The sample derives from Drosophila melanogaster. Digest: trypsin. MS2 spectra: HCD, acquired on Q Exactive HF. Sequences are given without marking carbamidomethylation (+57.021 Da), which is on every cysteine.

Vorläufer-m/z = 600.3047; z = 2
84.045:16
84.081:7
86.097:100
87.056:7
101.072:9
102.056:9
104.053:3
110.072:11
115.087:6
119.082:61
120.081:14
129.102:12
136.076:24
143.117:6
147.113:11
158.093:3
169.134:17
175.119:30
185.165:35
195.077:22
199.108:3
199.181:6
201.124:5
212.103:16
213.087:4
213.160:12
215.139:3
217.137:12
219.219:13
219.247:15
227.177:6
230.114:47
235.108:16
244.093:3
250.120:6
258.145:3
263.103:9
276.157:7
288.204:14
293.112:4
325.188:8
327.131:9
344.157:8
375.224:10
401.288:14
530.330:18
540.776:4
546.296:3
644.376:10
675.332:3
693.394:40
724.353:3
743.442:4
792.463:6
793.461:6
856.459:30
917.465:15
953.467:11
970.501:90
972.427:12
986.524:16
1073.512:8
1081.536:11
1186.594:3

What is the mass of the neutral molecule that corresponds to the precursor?
Neutral mass = 2 × (m/z − 1.00728) = 1198.595 Da.

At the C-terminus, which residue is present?
The residue is arginine (R).

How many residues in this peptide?
Its length is 9 residues.

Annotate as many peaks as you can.
175.119 -> y1 +R | 288.204 -> y2 +L | 401.288 -> y3 +I | 530.330 -> y4 +E | 693.394 -> y5 +Y | 856.459 -> y6 +Y | 970.501 -> y7 +N | 230.114 -> b2 +TQ | 344.157 -> b3 +N | 158.093 -> y1-NH3 | 953.467 -> y7-NH3 | 1081.536 -> y8-NH3 | 540.776 -> y8-H2O(2+) | 212.103 -> b2-H2O | 213.087 -> b2-NH3 | 327.131 -> b3-NH3 | 199.181 -> int. IL-CO | 227.177 -> int. IL | 293.112 -> int. YE | 84.045 -> imm. E-H2O | 86.097 -> imm. L/I | 87.056 -> imm. N | 101.072 -> imm. Q | 102.056 -> imm. E | 136.076 -> imm. Y

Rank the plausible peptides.
1. TQNYYEILR	confident, 99%